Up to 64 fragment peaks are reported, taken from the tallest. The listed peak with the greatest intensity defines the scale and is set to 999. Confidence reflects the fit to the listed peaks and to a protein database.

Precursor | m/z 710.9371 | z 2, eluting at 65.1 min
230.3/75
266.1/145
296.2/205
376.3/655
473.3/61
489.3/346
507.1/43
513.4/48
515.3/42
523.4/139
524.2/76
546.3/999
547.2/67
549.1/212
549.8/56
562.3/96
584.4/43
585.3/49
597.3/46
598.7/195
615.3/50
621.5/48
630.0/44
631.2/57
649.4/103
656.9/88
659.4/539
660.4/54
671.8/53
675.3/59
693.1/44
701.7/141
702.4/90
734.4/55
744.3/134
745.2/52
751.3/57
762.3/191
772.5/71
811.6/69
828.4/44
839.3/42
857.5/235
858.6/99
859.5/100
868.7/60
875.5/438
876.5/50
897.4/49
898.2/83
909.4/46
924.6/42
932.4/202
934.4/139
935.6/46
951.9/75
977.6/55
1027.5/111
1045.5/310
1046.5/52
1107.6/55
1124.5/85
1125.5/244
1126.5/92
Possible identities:
  LFTAESLIGLK[+229.1629], probability 99%
Modified residues: a TMT 6/10/11-plex tag on K11
Calculated mass: 1419.8540 Da
Precursor mass error: +4.0 ppm
Explained intensity: 62%
Cleavages seen: 6 of 10
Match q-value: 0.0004
Protein match: Coatomer subunit delta (ARCN1, P48444)
Residues: 337-347
Order taken from the database: L1-E5
Fragment annotation:
* 376.3 = y1
* 489.3 = y2
* 546.3 = y3
* 547.2 = y3 13C
* 562.3 = b5
* 631.2 = b6-H2O
* 649.4 = b6
* 659.4 = y4
* 660.4 = y4 13C
* 701.7 = precursor-H2O 2+
* 734.4 = a7
* 744.3 = b7-H2O
* 745.2 = b7-H2O 13C
* 762.3 = b7
* 772.5 = y5
* 857.5 = b8-H2O
* 858.6 = b8-H2O 13C
* 859.5 = y6
* 875.5 = b8
* 876.5 = b8 13C
* 932.4 = b9
* 1027.5 = b10-H2O
* 1045.5 = b10
* 1046.5 = b10 13C

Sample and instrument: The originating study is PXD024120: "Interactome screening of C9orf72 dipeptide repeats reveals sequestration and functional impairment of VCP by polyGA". Source organism: Homo sapiens. The study maps the proximity interactomes of the five C9orf72 dipeptide repeat proteins (polyGA, polyGR, polyPR, polyPA, polyGP; 125 repeats) fused to BioID2 and overexpressed in HEK293T cells, compared with BioID2 alone. Biotinylated proteins were pulled down with streptavidin and quantified in triplicate by TMT multiplexing, and the polyGA–VCP interaction was followed up. The digest was prepared with trypsin. Peptides were fragmented with CID and the spectra were recorded on Orbitrap Fusion Lumos. Fragment masses are of low resolution, good to about 0.5 m/z.